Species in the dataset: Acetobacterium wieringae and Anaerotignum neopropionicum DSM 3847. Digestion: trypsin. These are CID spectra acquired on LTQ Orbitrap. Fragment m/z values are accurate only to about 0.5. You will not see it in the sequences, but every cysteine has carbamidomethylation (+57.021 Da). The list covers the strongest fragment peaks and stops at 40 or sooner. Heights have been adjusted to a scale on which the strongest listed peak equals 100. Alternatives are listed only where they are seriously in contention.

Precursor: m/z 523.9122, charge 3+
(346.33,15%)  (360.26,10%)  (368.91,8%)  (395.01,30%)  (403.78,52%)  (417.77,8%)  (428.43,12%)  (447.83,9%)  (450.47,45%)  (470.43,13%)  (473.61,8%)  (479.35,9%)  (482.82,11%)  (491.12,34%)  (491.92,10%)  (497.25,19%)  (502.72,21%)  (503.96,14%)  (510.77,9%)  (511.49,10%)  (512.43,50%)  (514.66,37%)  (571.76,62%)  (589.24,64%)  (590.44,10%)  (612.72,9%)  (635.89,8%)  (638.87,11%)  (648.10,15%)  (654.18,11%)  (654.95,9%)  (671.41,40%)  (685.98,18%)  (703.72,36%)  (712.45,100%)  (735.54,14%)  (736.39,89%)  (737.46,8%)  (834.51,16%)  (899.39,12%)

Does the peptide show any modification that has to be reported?
Yes, it is modified: oxidation on M8.

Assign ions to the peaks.
346.33: y3; 589.24: y5; 736.39: y6; 368.91: y6^2; 899.39: y7; 450.47: y7^2; 514.66: y8^2; 571.76: y9^2; 685.98: y11^2; 428.43: b4; 671.41: b6; 834.51: b7; 417.77: b7^2; 491.12: b8^2; 712.45: b12^2; 737.46: y6 13C

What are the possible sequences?
- AKEVNEYM[Oxidation]DQAQK: 99%

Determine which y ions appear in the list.
y3, y5, y6, y7, y8, y9 and y11.